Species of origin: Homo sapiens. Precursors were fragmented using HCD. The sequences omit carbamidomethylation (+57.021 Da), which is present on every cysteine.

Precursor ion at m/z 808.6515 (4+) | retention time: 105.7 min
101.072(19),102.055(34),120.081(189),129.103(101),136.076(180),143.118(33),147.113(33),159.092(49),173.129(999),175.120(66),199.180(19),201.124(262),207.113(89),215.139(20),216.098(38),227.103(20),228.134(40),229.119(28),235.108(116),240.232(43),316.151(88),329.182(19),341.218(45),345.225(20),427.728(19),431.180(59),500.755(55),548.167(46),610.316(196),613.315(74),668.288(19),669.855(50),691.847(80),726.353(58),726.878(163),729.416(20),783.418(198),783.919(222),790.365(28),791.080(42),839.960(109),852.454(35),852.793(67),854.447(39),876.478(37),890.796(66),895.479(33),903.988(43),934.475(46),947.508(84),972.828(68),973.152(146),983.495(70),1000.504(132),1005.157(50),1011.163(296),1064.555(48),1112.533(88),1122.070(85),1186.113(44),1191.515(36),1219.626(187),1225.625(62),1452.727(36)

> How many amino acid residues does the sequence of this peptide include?
Its length is 28 residues.

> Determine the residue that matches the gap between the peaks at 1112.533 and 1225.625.
The residue mass of leucine or isoleucine (L/I) is 113.084, which matches the gap of 113.092.

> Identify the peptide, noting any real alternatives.
SLDDMDALKDSFSQLINLLEEKDHEAVR, probability 99%

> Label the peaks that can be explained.
a2 = 173.13, y26³⁺ = 1011.16, b2 = 201.12, y13²⁺ 13C = 783.92, y13²⁺ = 783.42, imm. F = 120.08, y12²⁺ = 726.88, int. SF = 235.11, y14²⁺ = 839.96, int. SF-CO = 207.11, y9 = 1112.53, b3 = 316.15, y19²⁺ = 1122.07, y16²⁺ = 947.51, y10²⁺ = 613.32, y8 = 983.50, y25³⁺ = 972.83, y22³⁺ 13C = 852.79, y1 = 175.12, y23³⁺ = 890.80, y10 = 1225.63, b4 = 431.18, y6 = 726.35, y11²⁺ = 669.86, y18²⁺ = 1064.56, y24³⁺ = 934.48, int. LIN = 341.22, y20²⁺ = 1186.11, y15²⁺ = 903.99, y20³⁺ = 791.08, int. IN = 228.13, y7 = 854.45, int. SQ = 216.10, b11 = 1191.52, y22³⁺ = 852.45, imm. E = 102.06, y15-NH3²⁺ = 895.48, int. LD = 229.12, y3 = 345.23, imm. Q = 101.07, y7²⁺ = 427.73, int. SQL = 329.18

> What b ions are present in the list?
b2, b3, b4 and b11.